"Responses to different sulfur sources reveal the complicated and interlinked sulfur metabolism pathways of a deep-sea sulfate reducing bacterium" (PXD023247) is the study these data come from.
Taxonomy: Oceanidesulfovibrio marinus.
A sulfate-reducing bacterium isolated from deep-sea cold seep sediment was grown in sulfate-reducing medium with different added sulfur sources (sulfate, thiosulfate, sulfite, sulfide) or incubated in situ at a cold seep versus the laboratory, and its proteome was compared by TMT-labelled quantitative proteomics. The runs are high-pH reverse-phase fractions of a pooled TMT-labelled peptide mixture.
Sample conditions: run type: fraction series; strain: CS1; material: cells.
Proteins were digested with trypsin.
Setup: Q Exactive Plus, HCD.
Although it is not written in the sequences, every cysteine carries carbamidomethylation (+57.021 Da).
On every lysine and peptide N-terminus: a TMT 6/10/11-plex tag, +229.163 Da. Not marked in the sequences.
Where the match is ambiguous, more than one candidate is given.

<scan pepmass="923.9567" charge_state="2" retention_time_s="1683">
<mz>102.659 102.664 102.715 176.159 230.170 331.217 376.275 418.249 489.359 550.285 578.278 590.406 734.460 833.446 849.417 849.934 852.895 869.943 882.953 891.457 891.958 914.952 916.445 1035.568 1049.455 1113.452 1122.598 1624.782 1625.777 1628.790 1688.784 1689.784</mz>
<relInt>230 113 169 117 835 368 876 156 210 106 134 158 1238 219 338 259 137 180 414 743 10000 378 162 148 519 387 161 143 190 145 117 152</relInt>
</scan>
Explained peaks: {"376.275": "y1", "489.359": "y2", "590.406": "y3", "734.460": "y5", "1035.568": "y7", "1122.598": "y8", "331.217": "b1", "418.249": "b2", "578.278": "b3", "1113.452": "b7", "1049.455": "b7-CH4SO", "550.285": "a3", "891.958": "precursor-CH4SO 2+", "914.952": "precursor-H2O 2+", "230.170": "whole tag"}
Likeliest peptide: TSCM[Oxidation]SWDGSTLK
Confidence in the match: 0.99
Modified residues: oxidation on M4
Calculated monoisotopic mass: 1845.9007 Da
Cleavages seen: 9 of 11
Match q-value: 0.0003
Organism: Oceanidesulfovibrio marinus
Order taken from the database: W6-D7, G8-S9